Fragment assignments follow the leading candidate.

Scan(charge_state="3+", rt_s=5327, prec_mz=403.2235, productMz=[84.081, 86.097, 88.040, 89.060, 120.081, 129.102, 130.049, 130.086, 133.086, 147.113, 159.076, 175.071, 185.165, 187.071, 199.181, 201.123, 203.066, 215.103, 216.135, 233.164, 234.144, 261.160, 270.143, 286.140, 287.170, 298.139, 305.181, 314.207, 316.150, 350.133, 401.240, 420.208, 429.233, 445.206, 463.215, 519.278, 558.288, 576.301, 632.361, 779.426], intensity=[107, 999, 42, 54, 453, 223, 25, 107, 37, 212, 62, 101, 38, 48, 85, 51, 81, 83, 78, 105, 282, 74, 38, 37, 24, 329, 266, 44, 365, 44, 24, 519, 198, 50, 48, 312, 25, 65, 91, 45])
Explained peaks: imm(K-NH3) at 84.081, imm(L/I) at 86.097, a1 at 88.040, imm(F) at 120.081, y1-H2O at 129.102, y1-NH3 at 130.086, y1 at 147.113, AS internal at 159.076, a2 at 175.071, DA internal at 187.071, SL internal at 201.123, b2 at 203.066, VD internal at 215.103, y2-H2O at 216.135, IF-CO internal at 233.164, y2 at 234.144, IF internal at 261.160, VDA internal at 286.140, y3-H2O at 287.170, b3-H2O at 298.139, y3 at 305.181, SLI internal at 314.207, b3 at 316.150, a4 at 401.240, y4 at 420.208, b4 at 429.233, y5 at 519.278, b5-H2O at 558.288, b5 at 576.301, y6 at 632.361, y7 at 779.426
Ranking:
#1 DSLIFLVDASK: high, 99%
Elemental formula: C55H90N12O18; Monoisotopic mass: 1206.6496 Da; Source protein: X-ray repair cross-complementing protein 6 (XRCC6, P12956); Residues whose order the peaks leave open: D1-S2

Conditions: The sample comes from Homo sapiens. Recorded for this sample: method: label-free. The protease here was trypsin. Fragmentation: HCD.